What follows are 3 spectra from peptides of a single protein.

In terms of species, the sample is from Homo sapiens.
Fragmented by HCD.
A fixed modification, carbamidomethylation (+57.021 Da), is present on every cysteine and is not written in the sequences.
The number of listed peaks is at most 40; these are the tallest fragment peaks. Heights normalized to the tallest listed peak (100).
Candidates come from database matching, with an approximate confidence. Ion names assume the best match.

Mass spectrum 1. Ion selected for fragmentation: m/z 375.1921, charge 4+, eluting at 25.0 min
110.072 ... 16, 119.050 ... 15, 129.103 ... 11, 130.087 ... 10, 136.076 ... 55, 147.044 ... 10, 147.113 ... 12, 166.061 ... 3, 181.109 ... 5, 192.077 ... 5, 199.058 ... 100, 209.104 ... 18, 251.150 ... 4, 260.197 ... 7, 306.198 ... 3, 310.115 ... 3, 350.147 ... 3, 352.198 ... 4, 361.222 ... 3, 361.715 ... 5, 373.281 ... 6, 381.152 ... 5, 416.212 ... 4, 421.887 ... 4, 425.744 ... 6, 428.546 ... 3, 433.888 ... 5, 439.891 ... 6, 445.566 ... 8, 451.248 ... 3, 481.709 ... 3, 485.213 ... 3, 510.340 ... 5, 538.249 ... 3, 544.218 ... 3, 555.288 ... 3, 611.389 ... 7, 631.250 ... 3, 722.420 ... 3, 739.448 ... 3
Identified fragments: y1 +K = 147.113; y2 +L = 260.197; y3 +L = 373.281; y4 +H = 510.340; y5 +T = 611.389; y5++ = 306.198; y6 +Q = 739.448; y11+++ = 421.887; y12+++ +A = 445.566; b5 = 544.218; b6 +S = 631.250; y1-H2O = 129.103; y1-NH3 = 130.087; y6-NH3 = 722.420; y6-H2O++ = 361.222; y6-NH3++ = 361.715; y7-NH3++ = 425.744; y10-NH3++ = 555.288; internal-AH-CO = 181.109; internal-AH = 209.104; internal-HL = 251.150; internal-HGD = 310.115; internal-THL = 352.198; internal-AHGD = 381.152; immonium H = 110.072; immonium Y = 136.076
Match: YAHGDSQQTHLLK 99%

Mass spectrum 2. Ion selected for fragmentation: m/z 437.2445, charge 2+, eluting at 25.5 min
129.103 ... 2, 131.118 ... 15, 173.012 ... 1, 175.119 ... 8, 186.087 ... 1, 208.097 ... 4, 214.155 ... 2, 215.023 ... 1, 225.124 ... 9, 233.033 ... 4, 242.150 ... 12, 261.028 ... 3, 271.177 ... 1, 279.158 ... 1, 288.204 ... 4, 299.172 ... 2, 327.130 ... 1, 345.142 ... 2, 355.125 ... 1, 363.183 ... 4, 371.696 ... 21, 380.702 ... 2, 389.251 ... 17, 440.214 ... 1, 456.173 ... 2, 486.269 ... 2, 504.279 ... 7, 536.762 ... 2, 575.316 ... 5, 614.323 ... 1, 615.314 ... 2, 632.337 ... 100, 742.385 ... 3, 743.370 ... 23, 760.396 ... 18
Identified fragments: y1 +R = 175.119; y2 +I = 288.204; y3 +T = 389.251; y4 +D = 504.279; y5 +A = 575.316; y6 +G = 632.337; y7 +Q = 760.396; y7++ = 380.702; b2 +IQ = 242.150; b3 +G = 299.172; y4-H2O = 486.269; y5-H2O++ = 279.158; y6-H2O = 614.323; y6-NH3 = 615.314; y7-H2O = 742.385; y7-NH3 = 743.370; y7-H2O++ = 371.696; b2-NH3 = 225.124; a2 = 214.155; a3 = 271.177; internal-QG = 186.087; internal-GADT = 345.142
Match: IQGADTIR 99%

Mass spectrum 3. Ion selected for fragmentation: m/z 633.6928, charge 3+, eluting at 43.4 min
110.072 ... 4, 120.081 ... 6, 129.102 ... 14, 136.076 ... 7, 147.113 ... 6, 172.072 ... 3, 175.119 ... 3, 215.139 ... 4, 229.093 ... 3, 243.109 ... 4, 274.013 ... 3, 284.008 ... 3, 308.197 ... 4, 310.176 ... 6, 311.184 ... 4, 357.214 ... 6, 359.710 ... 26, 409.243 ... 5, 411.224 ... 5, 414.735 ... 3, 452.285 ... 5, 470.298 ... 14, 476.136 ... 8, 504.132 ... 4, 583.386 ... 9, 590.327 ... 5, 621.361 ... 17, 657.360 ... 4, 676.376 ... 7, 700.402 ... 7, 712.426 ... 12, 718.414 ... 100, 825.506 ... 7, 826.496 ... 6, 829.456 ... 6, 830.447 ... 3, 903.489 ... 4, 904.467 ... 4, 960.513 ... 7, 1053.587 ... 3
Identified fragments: y1 +K = 147.113; y2 +Y = 310.176; y3 +T = 411.224; y5 +PL = 621.361; y5++ = 311.184; y6 +P = 718.414; y6++ = 359.710; y8 +GQ = 903.489; y9 +G = 960.513; b3 +LDK = 357.214; b4 +I = 470.298; b5 +I = 583.386; b6 +E = 712.426; b7 +L = 825.506; b10 +NGG = 1053.587; y1-H2O = 129.102; y6-H2O = 700.402; y7-H2O++ = 414.735; b4-H2O = 452.285; internal-NG = 172.072; internal-LT = 215.139; internal-NGG = 229.093; internal-GGQ = 243.109; internal-PPL = 308.197; internal-PPLT = 409.243; immonium Y = 136.076
Match: LDKIIELNGGQPPLTYK 99%

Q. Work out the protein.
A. Cryptochrome-1 (CRY1, Q16526).

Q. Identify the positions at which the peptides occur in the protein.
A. IQGADTIR (25-32), LDKIIELNGGQPPLTYK (135-151), YAHGDSQQTHLLK (539-551).

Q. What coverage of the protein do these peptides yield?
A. Coverage by residue: 38 of 586 (6%).